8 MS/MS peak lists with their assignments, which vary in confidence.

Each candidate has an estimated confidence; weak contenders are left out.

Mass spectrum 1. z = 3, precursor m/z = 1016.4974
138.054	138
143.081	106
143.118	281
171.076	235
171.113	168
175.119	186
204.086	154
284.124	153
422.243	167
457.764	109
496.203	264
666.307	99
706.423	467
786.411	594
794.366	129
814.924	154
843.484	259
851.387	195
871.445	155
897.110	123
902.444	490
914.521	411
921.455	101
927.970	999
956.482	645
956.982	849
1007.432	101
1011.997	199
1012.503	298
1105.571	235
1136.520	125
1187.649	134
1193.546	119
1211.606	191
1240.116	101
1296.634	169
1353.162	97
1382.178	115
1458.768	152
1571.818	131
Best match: GLDGP[Oxidation]P[Oxidation]GPDGLQGP[Oxidation]P[Oxidation]GP[Oxidation]P[Oxidation]GTSSVAHGFLITR - 75%
Explained peaks:
ion	m/z
int. GP[Oxidation]-CO	143.081
a2	143.118
int. GP[Oxidation]	171.076
b2	171.113
y1	175.119
int. GP[Oxidation]P[Oxidation]	284.124
y7++	422.243
y8++	457.764
int. P[Oxidation]P[Oxidation]GPD	496.203
y6	706.423
y15++	786.411
y16++	814.924
y7	843.484
y17++	871.445
y8	914.521
y28+++	921.455
y18++	927.970
y19++	956.482
y19++ iso1	956.982
y20-NH3++	1011.997
y20-NH3++ iso1	1012.503
y22++	1105.571
b12	1136.520
y11	1187.649
b13	1193.546
y24++	1211.606
y25++	1240.116
y26++	1296.634
y27++	1353.162
y14	1458.768
y15	1571.818

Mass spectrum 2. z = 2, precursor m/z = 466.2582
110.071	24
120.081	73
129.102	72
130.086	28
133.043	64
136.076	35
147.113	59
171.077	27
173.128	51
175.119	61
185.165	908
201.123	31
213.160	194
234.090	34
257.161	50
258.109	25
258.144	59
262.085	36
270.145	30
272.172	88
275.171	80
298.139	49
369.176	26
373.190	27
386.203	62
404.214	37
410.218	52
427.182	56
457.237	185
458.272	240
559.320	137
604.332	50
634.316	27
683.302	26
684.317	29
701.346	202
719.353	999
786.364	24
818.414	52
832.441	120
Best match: VIS[Formyl]SIEQK - 65%; else VLS[Formyl]SIEQK - 20%
Mass alone cannot separate the I and L versions.
Explained peaks under the best match:
ion	m/z
y1-H2O	129.102
y1-NH3	130.086
y1	147.113
int. SI-CO	173.128
a2	185.165
int. SI	201.123
b2	213.160
y2-H2O	257.161
int. EQ	258.109
y2-NH3	258.144
y2	275.171
y3-H2O	386.203
y3	404.214
y5	604.332
y6-H2O	701.346
y6	719.353
y7	832.441

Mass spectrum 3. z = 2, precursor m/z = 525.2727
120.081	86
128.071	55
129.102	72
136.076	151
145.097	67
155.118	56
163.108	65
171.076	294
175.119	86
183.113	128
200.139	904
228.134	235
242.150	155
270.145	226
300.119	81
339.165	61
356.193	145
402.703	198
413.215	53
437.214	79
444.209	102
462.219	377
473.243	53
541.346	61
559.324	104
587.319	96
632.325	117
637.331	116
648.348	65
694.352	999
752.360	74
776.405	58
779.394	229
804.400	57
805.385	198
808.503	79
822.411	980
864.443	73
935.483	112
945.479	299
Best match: NLQGISS[Formyl]FR - 85%
Order not shown by the fragments: N1-L2, I5-S6, S7-F8
Explained peaks:
ion	m/z
imm. F	120.081
y1	175.119
a2	200.139
b2	228.134
int. LQ	242.150
b3-NH3	339.165
b3	356.193
y7-H2O++	402.703
b4	413.215
y3	437.214
y5	637.331
y6	694.352
y7-H2O	804.400
y7-NH3	805.385
y7	822.411

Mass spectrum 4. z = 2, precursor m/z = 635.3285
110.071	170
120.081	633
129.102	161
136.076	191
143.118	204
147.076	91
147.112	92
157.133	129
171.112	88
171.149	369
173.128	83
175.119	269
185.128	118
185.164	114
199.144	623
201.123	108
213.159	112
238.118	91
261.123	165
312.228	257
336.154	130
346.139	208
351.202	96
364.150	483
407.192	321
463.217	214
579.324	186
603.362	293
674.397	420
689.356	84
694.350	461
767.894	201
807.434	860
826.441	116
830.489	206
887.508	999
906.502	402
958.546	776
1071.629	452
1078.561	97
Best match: S[Formyl]TFVLDEFKR - 40%; else [Formyl]-STFVLDEFKR - 25%; else ST[Formyl]FVLDEFKR - 20%
The doubt is over which residue is modified.
Explained peaks under the best match:
ion	m/z
imm. F	120.081
y1	175.119
a3	336.154
b3-H2O	346.139
b3	364.150
b4	463.217
y4	579.324
y5	694.350
y6	807.434
y7	906.502

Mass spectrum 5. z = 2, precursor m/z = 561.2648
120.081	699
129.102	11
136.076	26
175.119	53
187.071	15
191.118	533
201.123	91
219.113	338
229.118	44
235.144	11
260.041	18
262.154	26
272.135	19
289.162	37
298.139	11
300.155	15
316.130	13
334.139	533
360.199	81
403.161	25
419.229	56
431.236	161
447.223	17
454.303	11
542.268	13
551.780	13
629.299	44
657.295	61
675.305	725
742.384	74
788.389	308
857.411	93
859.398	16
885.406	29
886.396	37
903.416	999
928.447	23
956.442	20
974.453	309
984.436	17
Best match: FADLS[Formyl]EAANR - 90%
Order not shown by the fragments: S5-E6
Explained peaks:
ion	m/z
imm. F	120.081
y1	175.119
int. AD	187.071
a2	191.118
int. DL-CO	201.123
b2	219.113
int. DL	229.118
y2-NH3	272.135
y2	289.162
int. ADL	300.155
b3-H2O	316.130
b3	334.139
y3	360.199
a4	419.229
y4	431.236
b4	447.223
y5-H2O	542.268
y6-H2O	657.295
y6	675.305
y7	788.389
y8-H2O	885.406
y8-NH3	886.396
y8	903.416
y9-H2O	956.442
y9	974.453

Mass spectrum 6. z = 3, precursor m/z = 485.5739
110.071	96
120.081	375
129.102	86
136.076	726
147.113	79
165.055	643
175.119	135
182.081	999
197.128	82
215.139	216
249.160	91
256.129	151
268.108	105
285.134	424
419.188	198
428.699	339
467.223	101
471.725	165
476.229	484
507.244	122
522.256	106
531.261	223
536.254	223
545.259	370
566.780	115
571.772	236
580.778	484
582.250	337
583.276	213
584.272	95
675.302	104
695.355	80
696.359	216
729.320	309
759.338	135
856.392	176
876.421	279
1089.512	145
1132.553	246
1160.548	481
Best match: FHTSRPESFAIY - 90%
Order not shown by the fragments: F1-H2, T3-S8
Explained peaks:
ion	m/z
imm. H	110.071
imm. F	120.081
imm. Y	136.076
y1	182.081
b2	285.134
b8++	471.725
b9-H2O++	536.254
b9++	545.259
b10-H2O++	571.772
b10++	580.778
b9	1089.512
a10	1132.553
b10	1160.548

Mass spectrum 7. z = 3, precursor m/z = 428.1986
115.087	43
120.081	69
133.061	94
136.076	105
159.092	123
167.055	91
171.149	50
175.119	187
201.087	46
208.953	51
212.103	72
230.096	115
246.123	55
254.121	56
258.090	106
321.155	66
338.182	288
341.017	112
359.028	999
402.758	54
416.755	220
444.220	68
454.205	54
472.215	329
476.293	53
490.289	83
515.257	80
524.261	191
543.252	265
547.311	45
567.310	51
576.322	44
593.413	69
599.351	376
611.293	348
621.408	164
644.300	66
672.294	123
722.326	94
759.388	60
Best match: [Formyl]-SRAEAESWYR - 50%; else S[Formyl]RAEAESWYR - 40%
The doubt is over which residue is modified.
Explained peaks under the best match:
ion	m/z
imm. Y	136.076
imm. W	159.092
y1	175.119
int. AE	201.087
b2-H2O	254.121
y2-NH3	321.155
y2	338.182
a4	444.220
b4-H2O	454.205
b4	472.215
a5	515.257
y3	524.261
b5	543.252
y4	611.293
a6	644.300
b6	672.294
y5-H2O	722.326

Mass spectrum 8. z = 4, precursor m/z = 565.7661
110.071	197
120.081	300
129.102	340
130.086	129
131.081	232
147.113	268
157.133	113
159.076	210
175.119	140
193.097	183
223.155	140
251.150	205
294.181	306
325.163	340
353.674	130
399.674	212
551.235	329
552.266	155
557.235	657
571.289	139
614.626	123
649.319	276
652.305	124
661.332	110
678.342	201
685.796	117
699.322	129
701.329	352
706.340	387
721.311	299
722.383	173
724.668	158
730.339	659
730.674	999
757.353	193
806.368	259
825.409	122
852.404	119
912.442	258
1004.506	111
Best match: ASFNHFDK[Carbamidomethyl]DHGGALGPEEFK - 50%; else ASFNHFDKDH[Carbamidomethyl]GGALGPEEFK - 10%
The doubt is over which residue is modified.
Explained peaks under the best match:
ion	m/z
imm. H	110.071
imm. F	120.081
y1-H2O	129.102
y1-NH3	130.086
a2	131.081
y1	147.113
b2	159.076
y2	294.181
y5++	325.163
y6++	353.674
b9-H2O++	551.235
y4	552.266
y11++	571.289
y5	649.319
y17+++	652.305
b12++	685.796
y18+++	701.329
y6	706.340
b13++	721.311
y19+++	730.339
y19+++ iso1	730.674
b15++	806.368
y15++	852.404
y10	1004.506

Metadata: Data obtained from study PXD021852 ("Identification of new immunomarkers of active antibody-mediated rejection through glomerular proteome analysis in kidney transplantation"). In terms of species, the sample is from Homo sapiens. The proteins were cleaved with trypsin. Data were collected on Orbitrap Fusion Lumos.